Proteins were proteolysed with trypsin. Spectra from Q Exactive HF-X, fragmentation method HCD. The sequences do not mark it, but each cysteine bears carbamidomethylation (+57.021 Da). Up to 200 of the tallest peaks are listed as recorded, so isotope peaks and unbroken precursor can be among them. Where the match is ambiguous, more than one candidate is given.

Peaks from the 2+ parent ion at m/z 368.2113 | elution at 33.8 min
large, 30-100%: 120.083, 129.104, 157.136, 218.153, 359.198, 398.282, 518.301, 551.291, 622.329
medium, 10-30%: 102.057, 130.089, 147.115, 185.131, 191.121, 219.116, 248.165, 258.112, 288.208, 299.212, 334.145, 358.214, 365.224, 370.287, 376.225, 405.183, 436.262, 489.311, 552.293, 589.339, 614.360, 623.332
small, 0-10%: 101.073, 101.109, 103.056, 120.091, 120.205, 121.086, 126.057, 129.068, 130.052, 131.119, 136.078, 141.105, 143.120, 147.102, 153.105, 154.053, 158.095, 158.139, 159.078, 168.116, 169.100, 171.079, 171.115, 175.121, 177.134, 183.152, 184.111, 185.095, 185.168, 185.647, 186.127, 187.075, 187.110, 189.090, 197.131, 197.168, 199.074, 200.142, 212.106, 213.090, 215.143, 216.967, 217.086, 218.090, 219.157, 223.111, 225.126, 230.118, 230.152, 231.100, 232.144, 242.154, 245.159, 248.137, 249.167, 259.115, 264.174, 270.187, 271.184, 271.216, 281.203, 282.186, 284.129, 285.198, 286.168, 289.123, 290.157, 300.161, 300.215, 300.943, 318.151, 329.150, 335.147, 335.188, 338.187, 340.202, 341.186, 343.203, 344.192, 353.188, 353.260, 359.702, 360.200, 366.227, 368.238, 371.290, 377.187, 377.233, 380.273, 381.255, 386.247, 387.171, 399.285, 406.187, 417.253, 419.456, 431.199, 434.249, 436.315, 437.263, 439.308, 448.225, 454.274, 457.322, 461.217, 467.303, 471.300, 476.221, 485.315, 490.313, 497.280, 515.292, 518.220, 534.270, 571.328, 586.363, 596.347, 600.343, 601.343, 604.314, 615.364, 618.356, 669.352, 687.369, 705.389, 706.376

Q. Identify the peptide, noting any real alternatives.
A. LADAFAK, confident

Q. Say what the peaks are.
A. imm. K = 101.109, imm. F = 120.083, imm. F isotope = 121.086, y1-H2O = 129.104, y1-NH3 = 130.089, y1 = 147.115, a2 = 157.136, a2 isotope = 158.139, int AD-CO = 159.078, b2 = 185.131, int AD = 187.075, int AF-CO = 191.121, y2-H2O = 200.142, y2 = 218.153, int AF = 219.116, y2 isotope = 219.157, int ADA = 258.112, int ADA isotope = 259.115, int AFA = 290.157, b3 = 300.161, int DAF = 334.145, int DAF isotope = 335.147, b4-H2O = 353.188, y3 = 365.224, y3 isotope = 366.227, int ADAF = 405.183, int ADAF isotope = 406.187, y4 = 436.262, y4 isotope = 437.263, y5 = 551.291, y5 isotope = 552.293, y6-H2O = 604.314, y6 = 622.329, y6 isotope = 623.332

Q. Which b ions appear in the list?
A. b2 and b3.

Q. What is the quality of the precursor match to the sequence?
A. theoretical_mz=368.2054; error=+16.0 ppm.